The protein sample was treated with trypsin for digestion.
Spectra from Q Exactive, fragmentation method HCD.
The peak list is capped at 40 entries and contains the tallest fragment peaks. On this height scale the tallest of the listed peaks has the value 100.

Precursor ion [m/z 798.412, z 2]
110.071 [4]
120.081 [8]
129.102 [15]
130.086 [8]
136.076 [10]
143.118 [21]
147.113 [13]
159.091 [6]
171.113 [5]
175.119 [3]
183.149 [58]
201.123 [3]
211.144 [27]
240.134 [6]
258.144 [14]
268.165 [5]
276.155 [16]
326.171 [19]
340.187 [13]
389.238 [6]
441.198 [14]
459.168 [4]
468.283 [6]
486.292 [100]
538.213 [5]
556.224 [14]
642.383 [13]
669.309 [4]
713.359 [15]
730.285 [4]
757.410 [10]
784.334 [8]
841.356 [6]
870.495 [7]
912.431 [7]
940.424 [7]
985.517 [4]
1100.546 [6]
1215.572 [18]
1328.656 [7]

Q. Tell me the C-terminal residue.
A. K, lysine.

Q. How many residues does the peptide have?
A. Length: 15 residues.

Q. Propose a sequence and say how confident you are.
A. GIPLDDDLDGVPLEK
Confidence in the match: 0.99
Competing matches: none

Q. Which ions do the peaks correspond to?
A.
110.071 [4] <?>
120.081 [8] <?>
129.102 [15] <y1-H2O>
130.086 [8] <y1-NH3>
136.076 [10] <?>
143.118 [21] <a2>
147.113 [13] <y1>
159.091 [6] <?>
171.113 [5] <b2>
175.119 [3] <?>
183.149 [58] <IP-CO internal>
201.123 [3] <?>
211.144 [27] <IP internal>
240.134 [6] <?>
258.144 [14] <y2-H2O>
268.165 [5] <b3>
276.155 [16] <y2>
326.171 [19] <PLD internal>
340.187 [13] <PLE internal>
389.238 [6] <y3>
441.198 [14] <PLDD internal>
459.168 [4] <LDDD internal>
468.283 [6] <y4-H2O>
486.292 [100] <y4>
538.213 [5] <?>
556.224 [14] <PLDDD internal>
642.383 [13] <y6>
669.309 [4] <PLDDDL internal>
713.359 [15] <y13++>
730.285 [4] <?>
757.410 [10] <y7>
784.334 [8] <?>
841.356 [6] <?>
870.495 [7] <y8>
912.431 [7] <?>
940.424 [7] <?>
985.517 [4] <y9>
1100.546 [6] <y10>
1215.572 [18] <y11>
1328.656 [7] <y12>

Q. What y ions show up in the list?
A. y1, y2, y3, y4, y6, y7, y8, y9, y10, y11, y12 and y13.

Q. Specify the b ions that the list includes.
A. b2 and b3.